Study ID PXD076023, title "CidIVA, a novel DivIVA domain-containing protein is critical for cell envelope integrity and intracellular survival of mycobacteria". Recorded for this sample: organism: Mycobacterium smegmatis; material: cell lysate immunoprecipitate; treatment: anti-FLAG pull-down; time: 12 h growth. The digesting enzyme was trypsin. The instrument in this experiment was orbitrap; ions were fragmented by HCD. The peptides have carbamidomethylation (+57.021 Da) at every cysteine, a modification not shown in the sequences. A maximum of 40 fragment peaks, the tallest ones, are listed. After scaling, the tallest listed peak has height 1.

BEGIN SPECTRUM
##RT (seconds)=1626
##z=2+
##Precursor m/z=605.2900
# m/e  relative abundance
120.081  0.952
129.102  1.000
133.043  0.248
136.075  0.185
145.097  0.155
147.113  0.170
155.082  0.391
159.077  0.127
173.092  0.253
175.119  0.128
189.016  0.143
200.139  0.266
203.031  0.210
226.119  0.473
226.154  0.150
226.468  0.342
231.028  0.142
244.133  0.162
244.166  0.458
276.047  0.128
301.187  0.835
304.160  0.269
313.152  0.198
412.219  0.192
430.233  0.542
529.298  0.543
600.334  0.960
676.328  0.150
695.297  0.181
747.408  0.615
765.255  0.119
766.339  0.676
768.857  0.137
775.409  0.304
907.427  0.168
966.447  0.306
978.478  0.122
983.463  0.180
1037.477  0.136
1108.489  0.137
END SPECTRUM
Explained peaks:
175.119 → y1
304.160 → y2
695.297 → y5
766.339 → y6
966.447 → y8
1037.477 → y9
173.092 → b2
244.133 → b3
155.082 → b2-H2O
226.119 → b3-H2O
313.152 → b4-H2O
145.097 → a2
120.081 → F immonium
ID: ATASIAEFDER (0.99)
Formula: C51H80N14O20
Calculated monoisotopic mass: 1208.5673 Da
Explained intensity: 33%
Bond coverage: 6 of 10